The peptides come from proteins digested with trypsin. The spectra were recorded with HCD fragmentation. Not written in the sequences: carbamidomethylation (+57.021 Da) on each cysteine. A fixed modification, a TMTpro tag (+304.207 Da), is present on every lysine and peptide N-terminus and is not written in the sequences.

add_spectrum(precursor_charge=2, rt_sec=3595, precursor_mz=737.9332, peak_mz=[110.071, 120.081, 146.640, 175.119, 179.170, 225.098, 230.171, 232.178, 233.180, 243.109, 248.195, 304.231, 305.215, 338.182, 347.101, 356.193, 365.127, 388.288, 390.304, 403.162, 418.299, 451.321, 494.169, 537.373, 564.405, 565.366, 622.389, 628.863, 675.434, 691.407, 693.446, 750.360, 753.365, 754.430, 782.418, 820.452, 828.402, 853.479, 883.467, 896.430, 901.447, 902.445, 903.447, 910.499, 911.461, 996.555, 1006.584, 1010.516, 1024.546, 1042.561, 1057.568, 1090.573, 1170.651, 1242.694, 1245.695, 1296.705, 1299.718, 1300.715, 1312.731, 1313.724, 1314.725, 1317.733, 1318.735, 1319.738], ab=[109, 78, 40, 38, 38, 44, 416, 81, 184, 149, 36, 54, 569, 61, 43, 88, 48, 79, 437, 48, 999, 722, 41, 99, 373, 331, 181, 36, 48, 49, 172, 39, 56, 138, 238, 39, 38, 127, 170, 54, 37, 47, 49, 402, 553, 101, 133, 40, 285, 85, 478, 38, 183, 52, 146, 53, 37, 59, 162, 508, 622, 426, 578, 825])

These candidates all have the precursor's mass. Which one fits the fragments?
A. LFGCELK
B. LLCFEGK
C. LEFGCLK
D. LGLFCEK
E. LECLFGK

Answer: A, LFGCELK.

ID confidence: near certain, 99%
Fragment assignments:
  120.081 imm(F)
  305.215 whole tag
  347.101 internal-GCE
  365.127 internal-FGC
  390.304 a1+
  403.162 internal-CEL
  418.299 b1+
  451.321 y1+
  494.169 internal-FGCE
  537.373 a2+
  564.405 y2+
  565.366 b2+
  622.389 b3+
  675.434 y3-H2O+
  693.446 y3+
  782.418 b4+
  853.479 y4+
  883.467 a5+
  910.499 y5+
  911.461 b5+
  996.555 a6+
  1024.546 b6+
  1057.568 y6+